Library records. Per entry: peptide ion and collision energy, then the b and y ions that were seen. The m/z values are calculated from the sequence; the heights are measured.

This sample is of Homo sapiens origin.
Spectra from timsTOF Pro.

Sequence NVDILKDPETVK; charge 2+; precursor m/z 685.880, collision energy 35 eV
573.324|999 "y5" / 798.436|976 "b7"
929.530|894 "y8" / 214.119|824 "b2"
442.230|771 "b4" / 1024.531|719 "b9"
816.446|567 "y7" / 555.314|532 "b5"
347.229|502 "y3" / 246.181|491 "y2"
476.271|438 "y4" / 1042.614|386 "y9"
688.351|368 "y6" / 1224.647|356 "b11"
329.146|251 "b3" / 1157.641|251 "y10"
1125.579|117 "b10"

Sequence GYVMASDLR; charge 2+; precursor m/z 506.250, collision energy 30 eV
561.299|999 "y5" / 288.203|777 "y2"
490.262|777 "y4" / 692.340|627 "y6"
320.160|575 "b3" / 791.408|529 "y7"
451.201|137 "b4"

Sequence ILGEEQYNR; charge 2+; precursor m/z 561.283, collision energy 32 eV
452.225|999 "y3" / 709.326|818 "y5"
833.404|752 "b7" / 1008.474|495 "y8"
895.390|476 "y7" / 838.369|247 "y6"

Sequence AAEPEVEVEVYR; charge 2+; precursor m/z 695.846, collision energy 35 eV
1022.515|999 "y8" / 665.362|710 "y5"
794.404|710 "y6" / 893.473|672 "y7"
726.330|625 "b7" / 1119.568|205 "y9"